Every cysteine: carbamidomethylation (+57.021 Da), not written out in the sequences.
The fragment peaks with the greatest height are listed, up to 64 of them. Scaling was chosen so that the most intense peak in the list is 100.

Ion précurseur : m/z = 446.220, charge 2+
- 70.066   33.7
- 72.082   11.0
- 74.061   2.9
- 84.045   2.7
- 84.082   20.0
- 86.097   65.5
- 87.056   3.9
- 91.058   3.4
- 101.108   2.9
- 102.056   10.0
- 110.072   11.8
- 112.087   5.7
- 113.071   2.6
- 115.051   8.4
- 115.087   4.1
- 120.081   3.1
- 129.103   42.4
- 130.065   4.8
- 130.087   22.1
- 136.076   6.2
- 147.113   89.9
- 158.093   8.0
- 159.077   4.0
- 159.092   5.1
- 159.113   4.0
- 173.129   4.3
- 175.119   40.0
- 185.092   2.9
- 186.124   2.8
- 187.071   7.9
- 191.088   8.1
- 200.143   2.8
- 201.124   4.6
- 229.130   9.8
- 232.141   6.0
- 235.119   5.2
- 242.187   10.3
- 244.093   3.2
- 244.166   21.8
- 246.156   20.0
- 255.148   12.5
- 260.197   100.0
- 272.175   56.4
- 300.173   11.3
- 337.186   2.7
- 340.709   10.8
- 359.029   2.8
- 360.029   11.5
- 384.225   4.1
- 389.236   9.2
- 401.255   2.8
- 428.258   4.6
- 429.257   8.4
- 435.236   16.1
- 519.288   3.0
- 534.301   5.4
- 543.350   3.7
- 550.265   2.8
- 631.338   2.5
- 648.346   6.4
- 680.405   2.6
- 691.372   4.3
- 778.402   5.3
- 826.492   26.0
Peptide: GGENVYPR
Est. probability: 0.99
Other candidates: none found
Mods: none
Monoisotopic mass: 890.4246 Da
Matched intensity: 27%
Backbone bonds with an ion: 6 of 7
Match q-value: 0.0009
Taxon: Streptomyces rimosus
Neutral mass: 890.425 Da
Assigned peaks: [(70.066, "imm. P"), (72.082, "imm. V"), (84.045, "imm. E-H2O"), (87.056, "a2"), (102.056, "imm. E"), (112.087, "imm. R-NH3"), (115.051, "b2"), (136.076, "imm. Y"), (158.093, "y1-NH3"), (175.119, "y1"), (244.093, "b3"), (255.148, "y2-NH3"), (272.175, "y2"), (435.236, "y3"), (534.301, "y4"), (648.346, "y5")]

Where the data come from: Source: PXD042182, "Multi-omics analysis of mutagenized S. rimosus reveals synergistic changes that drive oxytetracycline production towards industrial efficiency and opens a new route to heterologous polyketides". The sample was prepared from Streptomyces rimosus subsp. rimosus. Experimental condition: material: cells. The peptides result from digestion with trypsin. For these measurements the instrument was Q Exactive HF. The peak lists were processed by MaxQuant, which moves fragments of known charge to their 1+ m/z.